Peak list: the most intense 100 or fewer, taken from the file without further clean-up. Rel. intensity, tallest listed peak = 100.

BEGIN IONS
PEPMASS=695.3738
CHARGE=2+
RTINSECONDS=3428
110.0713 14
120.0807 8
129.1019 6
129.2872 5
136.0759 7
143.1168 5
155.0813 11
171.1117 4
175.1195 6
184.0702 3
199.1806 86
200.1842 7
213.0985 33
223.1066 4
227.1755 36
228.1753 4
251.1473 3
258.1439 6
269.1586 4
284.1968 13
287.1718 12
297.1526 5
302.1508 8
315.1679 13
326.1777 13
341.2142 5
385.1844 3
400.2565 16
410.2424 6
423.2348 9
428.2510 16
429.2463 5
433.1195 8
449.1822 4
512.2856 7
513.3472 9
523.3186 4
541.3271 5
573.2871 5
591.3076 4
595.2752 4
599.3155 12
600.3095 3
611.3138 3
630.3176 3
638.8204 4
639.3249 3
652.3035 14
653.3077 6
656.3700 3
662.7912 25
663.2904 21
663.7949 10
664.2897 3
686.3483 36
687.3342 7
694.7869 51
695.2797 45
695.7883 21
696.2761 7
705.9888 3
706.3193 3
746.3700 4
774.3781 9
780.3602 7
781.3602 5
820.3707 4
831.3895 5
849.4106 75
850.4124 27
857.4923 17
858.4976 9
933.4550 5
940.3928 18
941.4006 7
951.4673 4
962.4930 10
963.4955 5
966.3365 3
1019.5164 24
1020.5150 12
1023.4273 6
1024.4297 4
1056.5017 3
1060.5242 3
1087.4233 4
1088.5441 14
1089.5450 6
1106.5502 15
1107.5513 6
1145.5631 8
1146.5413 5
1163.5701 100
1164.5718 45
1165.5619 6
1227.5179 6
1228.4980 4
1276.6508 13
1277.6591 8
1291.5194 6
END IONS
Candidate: ILGSGIYSSSVLHG, probability 0.99
Mods: none
Molecular formula: C62H100N16O20
Calculated mass: 1388.7300 Da
Error: +2.2 ppm
Explained intensity: 57%
Bonds covered: 10 of 13
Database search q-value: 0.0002
Protein match: T-complex protein 1 subunit theta (Cct8, P42932)
Location: 207-220
Taxon: Mus musculus
Precursor neutral mass: 1388.733 Da
Peak annotations:
m/z 110.07: Imm-H
m/z 136.08: Imm-Y
m/z 143.12: int LG-CO
m/z 171.11: int LG
m/z 199.18: a2
m/z 200.18: a2 M+1
m/z 213.10: y2
m/z 227.18: b2
m/z 258.14: int LGS
m/z 284.20: b3
m/z 315.17: int LGSG
m/z 400.26: a5
m/z 410.24: b5-H2O
m/z 428.25: b5
m/z 512.29: y5
m/z 523.32: b6-H2O
m/z 573.29: y12-H2O++
m/z 599.32: y6
m/z 686.35: y7
m/z 849.41: y8
m/z 850.41: y8 M+1
m/z 962.49: y9
m/z 963.50: y9 M+1
m/z 1019.52: y10
m/z 1020.52: y10 M+1
m/z 1088.54: y11-H2O
m/z 1089.55: y11-H2O M+1
m/z 1106.55: y11
m/z 1107.55: y11 M+1
m/z 1145.56: y12-H2O
m/z 1163.57: y12
m/z 1164.57: y12 M+1
m/z 1276.65: y13
m/z 1277.66: y13 M+1

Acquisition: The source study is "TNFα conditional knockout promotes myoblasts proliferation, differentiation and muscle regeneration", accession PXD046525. The sample was sourced from Mus musculus. Recorded for this sample: material: primary myoblasts; genotype: floxed control (Tnf flox); time: 2 days differentiation; extract: cytoplasmic protein fraction. Cleavage enzyme: trypsin. Setup: Orbitrap Exploris 480, HCD.